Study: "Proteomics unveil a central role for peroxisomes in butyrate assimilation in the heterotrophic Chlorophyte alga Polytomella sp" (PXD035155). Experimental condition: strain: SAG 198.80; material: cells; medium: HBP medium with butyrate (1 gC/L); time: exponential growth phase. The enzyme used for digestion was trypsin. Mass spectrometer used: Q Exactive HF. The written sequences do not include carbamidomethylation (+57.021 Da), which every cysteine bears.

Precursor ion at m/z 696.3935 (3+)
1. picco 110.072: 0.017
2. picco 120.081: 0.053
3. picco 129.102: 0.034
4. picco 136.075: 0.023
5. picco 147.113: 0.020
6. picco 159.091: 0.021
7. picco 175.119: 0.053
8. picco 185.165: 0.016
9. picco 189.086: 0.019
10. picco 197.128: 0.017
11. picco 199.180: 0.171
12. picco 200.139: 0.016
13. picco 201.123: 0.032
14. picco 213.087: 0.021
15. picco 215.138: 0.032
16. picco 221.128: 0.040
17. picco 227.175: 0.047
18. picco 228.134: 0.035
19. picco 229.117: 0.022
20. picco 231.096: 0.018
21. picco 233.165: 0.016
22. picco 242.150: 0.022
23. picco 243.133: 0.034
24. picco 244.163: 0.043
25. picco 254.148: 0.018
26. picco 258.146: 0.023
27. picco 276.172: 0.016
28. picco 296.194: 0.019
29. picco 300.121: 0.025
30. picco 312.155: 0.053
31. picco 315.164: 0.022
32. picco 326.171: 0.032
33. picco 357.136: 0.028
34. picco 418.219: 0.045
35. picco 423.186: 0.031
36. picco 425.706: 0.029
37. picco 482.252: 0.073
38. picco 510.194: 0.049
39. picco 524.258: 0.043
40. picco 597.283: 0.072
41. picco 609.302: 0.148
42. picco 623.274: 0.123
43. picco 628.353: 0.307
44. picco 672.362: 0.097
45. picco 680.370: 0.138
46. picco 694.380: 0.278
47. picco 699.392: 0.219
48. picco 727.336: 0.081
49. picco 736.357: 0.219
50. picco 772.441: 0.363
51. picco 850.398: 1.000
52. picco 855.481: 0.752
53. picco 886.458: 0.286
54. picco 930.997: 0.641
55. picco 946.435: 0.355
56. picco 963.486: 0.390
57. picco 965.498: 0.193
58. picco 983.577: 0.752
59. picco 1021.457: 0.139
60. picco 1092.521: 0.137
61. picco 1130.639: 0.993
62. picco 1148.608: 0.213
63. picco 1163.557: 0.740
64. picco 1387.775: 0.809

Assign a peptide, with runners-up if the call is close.
IISTEGVSGLFKGVAPLWGR
Confidence: 99%

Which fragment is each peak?
175.119 -> y1 +R | 418.219 -> y3 +WG | 628.353 -> y5 +PL | 699.392 -> y6 +A | 855.481 -> y8 +GV | 983.577 -> y9 +K | 1130.639 -> y10 +F | 1387.775 -> y13 +SGL | 772.441 -> y15(2+) +GV | 930.997 -> y18(2+) +STE | 227.175 -> b2 +II | 296.194 -> b3-18 | 199.180 -> a2 | 189.086 -> internal ST | 201.123 -> internal IS | 213.087 -> internal TE-18 | 228.134 -> internal GVA | 231.096 -> internal TE | 258.146 -> internal SGL | 276.172 -> internal FK | 120.081 -> F immonium | 159.091 -> W immonium

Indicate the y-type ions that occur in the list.
y1, y3, y5, y6, y8, y9, y10, y13, y15 and y18.